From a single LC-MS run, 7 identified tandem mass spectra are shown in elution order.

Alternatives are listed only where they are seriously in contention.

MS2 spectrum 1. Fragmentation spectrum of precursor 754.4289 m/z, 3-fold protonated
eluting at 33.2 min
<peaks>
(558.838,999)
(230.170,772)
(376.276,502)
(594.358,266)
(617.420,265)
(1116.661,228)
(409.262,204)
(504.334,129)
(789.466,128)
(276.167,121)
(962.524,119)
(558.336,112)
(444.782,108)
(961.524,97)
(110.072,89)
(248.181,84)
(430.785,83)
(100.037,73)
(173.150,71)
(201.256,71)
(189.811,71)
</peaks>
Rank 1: (+229.16)-K(+229.16)TEAIDALGDGDLQK(+229.16), very likely
Explained peaks: tag ion (230.170), y(1) (376.276), b(3) 2+ (409.262), b(4) 2+ (444.782), y(2) (504.334), b(6) 2+ (558.838), b(7) 2+ (594.358), y(3) (617.420), y(5) (789.466), y(7) (961.524), b(6) (1116.661)

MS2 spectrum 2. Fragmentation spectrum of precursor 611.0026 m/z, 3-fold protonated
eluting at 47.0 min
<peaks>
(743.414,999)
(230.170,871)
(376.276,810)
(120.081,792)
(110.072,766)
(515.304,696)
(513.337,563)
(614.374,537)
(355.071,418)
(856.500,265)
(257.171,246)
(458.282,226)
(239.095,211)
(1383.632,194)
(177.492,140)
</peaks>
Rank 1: (+229.16)-EVGVELFDEAHK(+229.16), near certain
Explained peaks: H immonium (110.072), F immonium (120.081), tag ion (230.170), y(2) 2+ (257.171), y(1) (376.276), b(2) (458.282), y(2) (513.337), b(3) (515.304), b(4) (614.374), b(5) (743.414), b(6) (856.500)

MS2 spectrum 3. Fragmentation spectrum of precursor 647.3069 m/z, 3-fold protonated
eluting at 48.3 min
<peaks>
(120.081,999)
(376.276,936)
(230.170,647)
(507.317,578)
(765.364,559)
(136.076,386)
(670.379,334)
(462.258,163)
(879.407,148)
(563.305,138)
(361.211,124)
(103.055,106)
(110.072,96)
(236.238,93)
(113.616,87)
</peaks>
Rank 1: (+229.16)-MTTSDNFDEYMK(+229.16), near certain
Explained peaks: F immonium (120.081), Y immonium (136.076), tag ion (230.170), b(1) (361.211), y(1) (376.276), b(2) (462.258), y(2) (507.317), b(3) (563.305), y(3) (670.379), b(5) (765.364), b(6) (879.407)

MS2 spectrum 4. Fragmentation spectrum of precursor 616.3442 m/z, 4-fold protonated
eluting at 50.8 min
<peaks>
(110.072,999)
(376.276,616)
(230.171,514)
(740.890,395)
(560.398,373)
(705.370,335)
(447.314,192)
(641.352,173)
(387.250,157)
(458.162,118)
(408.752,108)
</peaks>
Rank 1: (+229.16)-AK(+229.16)DYDTAGEAVHWLAK(+229.16), very likely
Explained peaks: H immonium (110.072), tag ion (230.171), y(1) (376.276), b(3) 2+ (387.250), y(2) (447.314), y(3) (560.398), b(9) 2+ (705.370), b(10) 2+ (740.890)

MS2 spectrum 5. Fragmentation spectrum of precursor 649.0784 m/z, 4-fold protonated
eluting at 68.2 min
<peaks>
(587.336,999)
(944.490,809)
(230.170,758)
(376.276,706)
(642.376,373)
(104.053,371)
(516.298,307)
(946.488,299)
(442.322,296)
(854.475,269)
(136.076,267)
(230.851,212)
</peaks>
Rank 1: (+229.16)-SAQAIEDMVGYAQETQHEK(+229.16), very likely
Explained peaks: M immonium (104.053), Y immonium (136.076), tag ion (230.170), y(1) (376.276), b(3) (516.298), b(4) (587.336), y(3) (642.376), b(7) (944.490)

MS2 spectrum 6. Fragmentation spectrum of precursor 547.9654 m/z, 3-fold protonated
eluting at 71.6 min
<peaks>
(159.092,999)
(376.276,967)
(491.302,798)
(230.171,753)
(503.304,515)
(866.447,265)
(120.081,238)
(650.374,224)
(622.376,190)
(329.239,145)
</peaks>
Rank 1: (+229.16)-VSSFTDWVDK(+229.16), near certain
Explained peaks: F immonium (120.081), W immonium (159.092), tag ion (230.171), b(1) (329.239), y(1) (376.276), y(2) (491.302), b(3) (503.304), a(4) (622.376), b(4) (650.374), b(6) (866.447)

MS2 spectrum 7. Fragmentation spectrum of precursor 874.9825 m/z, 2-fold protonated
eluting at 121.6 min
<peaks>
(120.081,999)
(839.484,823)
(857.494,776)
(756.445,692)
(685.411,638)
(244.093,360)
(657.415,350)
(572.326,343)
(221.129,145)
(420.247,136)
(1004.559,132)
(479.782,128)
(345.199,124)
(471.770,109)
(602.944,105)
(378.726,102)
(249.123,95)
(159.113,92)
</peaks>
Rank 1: (+229.16)-DINLATFIDQASVL, very likely
Explained peaks: F immonium (120.081), internal TF-CO (221.129), internal DQ (244.093), internal TF (249.123), b(1) (345.199), b(3) (572.326), a(4) (657.415), b(4) (685.411), b(5) (756.445), b(6)-H2O (839.484), b(6) (857.494), b(7) (1004.559)

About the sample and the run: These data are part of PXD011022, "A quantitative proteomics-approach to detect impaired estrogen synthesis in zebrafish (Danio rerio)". In terms of species, the sample is from Danio rerio. Sample conditions: material: testis; time: 21 days exposure. Proteolytic enzyme: trypsin. The mass spectrometer used for acquisition was Q Exactive.